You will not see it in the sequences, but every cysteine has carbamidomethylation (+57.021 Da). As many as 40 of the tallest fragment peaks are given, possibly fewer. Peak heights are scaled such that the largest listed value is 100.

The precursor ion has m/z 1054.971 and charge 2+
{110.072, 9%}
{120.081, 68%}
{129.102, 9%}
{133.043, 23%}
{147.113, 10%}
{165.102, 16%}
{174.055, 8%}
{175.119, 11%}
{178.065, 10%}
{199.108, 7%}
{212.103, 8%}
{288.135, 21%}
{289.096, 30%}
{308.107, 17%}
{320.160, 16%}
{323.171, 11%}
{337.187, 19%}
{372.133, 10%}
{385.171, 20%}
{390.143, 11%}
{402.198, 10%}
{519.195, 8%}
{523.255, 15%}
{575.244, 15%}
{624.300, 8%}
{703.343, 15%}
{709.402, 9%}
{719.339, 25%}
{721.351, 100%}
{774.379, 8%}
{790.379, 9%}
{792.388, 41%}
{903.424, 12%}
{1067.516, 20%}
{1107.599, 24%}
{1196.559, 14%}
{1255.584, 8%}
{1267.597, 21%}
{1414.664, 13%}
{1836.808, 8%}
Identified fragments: 147.113 [y1], 337.187 [y2], 523.255 [y4], 624.300 [y5], 721.351 [y6], 792.388 [y7], 1067.516 [y9], 1196.559 [y10], 1267.597 [y11], 1414.664 [y12], 129.102 [y1-H2O], 320.160 [y2-NH3], 703.343 [y6-H2O], 774.379 [y7-H2O], 903.424 [y8-NH3], 288.135 [b3-H2O], 199.108 [internal PT], 289.096 [internal CQ], 308.107 [internal FC], 372.133 [internal CQT-H2O], 385.171 [internal PTGE], 390.143 [internal CQT], 575.244 [internal PTGEW(kyn)], 120.081 [imm. F], 133.043 [imm. C(cam)]
Putative peptide: ASFCQTFAEFQAPTGEW(kyn)K
Certainty: fairly confident, 90%
Elemental formula: C95H133N23O30S; Monoisotopic mass: 2107.9309 Da; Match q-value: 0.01; Measured neutral mass: 2107.927 Da; Residues the ladder does not order: A1-T6, F10-Q11, G15-E16

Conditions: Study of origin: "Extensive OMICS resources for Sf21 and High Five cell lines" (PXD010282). Species listed for the study: Spodoptera frugiperda and Trichoplusia ni. Experimental condition: strain: Sf21; material: cells; extract: tryptic peptides, high pH reversed-phase prefractionated; method: MaxQuant Andromeda peak list, HCD FTMS. Proteins were digested with trypsin. Multiply charged fragments may be listed at their singly charged m/z, since the data were charge-deconvoluted.